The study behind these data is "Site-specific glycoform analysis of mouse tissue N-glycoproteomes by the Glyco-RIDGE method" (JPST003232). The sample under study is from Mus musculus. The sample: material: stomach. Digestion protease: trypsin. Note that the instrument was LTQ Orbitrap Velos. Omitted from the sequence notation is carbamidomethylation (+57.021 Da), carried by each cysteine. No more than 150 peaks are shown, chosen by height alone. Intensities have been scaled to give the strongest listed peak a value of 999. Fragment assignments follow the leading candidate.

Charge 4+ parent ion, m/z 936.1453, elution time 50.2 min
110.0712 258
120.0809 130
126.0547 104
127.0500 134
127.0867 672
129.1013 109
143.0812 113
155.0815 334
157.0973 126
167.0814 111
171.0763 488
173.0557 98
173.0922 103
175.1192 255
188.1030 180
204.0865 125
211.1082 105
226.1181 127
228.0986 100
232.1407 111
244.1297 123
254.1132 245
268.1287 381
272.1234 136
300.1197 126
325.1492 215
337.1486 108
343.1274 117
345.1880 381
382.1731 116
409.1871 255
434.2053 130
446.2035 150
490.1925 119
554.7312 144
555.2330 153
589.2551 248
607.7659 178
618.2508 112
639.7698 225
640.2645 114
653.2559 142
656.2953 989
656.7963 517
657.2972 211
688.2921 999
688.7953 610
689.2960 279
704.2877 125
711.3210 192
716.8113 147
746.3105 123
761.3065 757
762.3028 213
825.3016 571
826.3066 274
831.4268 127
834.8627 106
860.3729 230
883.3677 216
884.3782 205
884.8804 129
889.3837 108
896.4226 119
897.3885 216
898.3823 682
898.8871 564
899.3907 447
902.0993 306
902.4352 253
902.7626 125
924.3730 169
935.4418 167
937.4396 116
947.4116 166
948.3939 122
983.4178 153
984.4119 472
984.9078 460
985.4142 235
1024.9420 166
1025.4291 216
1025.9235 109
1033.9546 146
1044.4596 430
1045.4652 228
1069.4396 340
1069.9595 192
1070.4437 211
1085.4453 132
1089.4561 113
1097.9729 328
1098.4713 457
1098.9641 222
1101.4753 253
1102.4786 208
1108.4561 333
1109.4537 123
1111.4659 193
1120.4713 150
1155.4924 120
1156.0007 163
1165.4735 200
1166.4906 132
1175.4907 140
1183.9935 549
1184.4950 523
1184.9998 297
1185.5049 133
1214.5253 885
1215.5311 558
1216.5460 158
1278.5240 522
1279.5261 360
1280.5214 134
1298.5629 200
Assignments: 175.1192 y1, 409.1871 y3, 653.2559 y5, 825.3016 y7, 924.3730 y8, 1108.4561 y10, 554.7312 y10 2+, 1165.4735 y11, 1278.5240 y12, 639.7698 y12 2+, 688.2921 y13 2+, 716.8113 y14 2+, 173.0557 b2, 343.1274 b4, 490.1925 b5, 618.2508 b6, 746.3105 b8, 883.3677 b9, 1069.4396 b11, 834.8627 b17 2+, 984.4119 b20 2+, 1155.4924 b24 2+, 1183.9935 b25 2+, 345.1880 y3-CH4SO, 589.2551 y5-CH4SO, 704.2877 y6-CH4SO, 761.3065 y7-CH4SO, 860.3729 y8-CH4SO, 947.4116 y9-CH4SO, 1044.4596 y10-CH4SO, 1101.4753 y11-CH4SO, 1214.5253 y12-CH4SO, 607.7659 y12-CH4SO 2+, 656.2953 y13-CH4SO 2+, 1111.4659 b23-NH3 2+, 1175.4907 b25-NH3 2+, 226.1181 int. AGP, 244.1297 int. SVG, 254.1132 int. P(+15.99)GT-H2O, 268.1287 int. GPP(+15.99), 272.1234 int. P(+15.99)GT, 300.1197 int. GEP(+15.99), 325.1492 int. GPP(+15.99)G, 446.2035 int. P(+15.99)GFQ, 110.0712 imm(H), 120.0809 imm(F), 555.2330 y10 2+ M+1, 656.7963 y13-CH4SO 2+ M+1, 657.2972 y13-CH4SO 2+ M+2, 688.7953 y13 2+ M+1, 689.2960 y13 2+ M+2, 762.3028 y7-CH4SO M+1, 826.3066 y7 M+1, 884.3782 b9 M+1, 984.9078 b20 2+ M+1, 985.4142 b20 2+ M+2, 1045.4652 y10-CH4SO M+1, 1070.4437 b11 M+1, 1102.4786 y11-CH4SO M+1, 1109.4537 y10 M+1, 1156.0007 b24 2+ M+1, 1184.4950 b25 2+ M+1, 1184.9998 b25 2+ M+2, 1185.5049 b25 2+ M+3, 1215.5311 y12-CH4SO M+1, 1279.5261 y12 M+1, 1280.5214 y12 M+2
ID: GDP(+15.99)GFQGAHGEP(+15.99)GSRGEP(+15.99)GEP(+15.99)GTAGPP(+15.99)GPSVGDEDSM(+15.99)R
ID confidence: favoured, 70%
Neutral mass: 3740.552 Da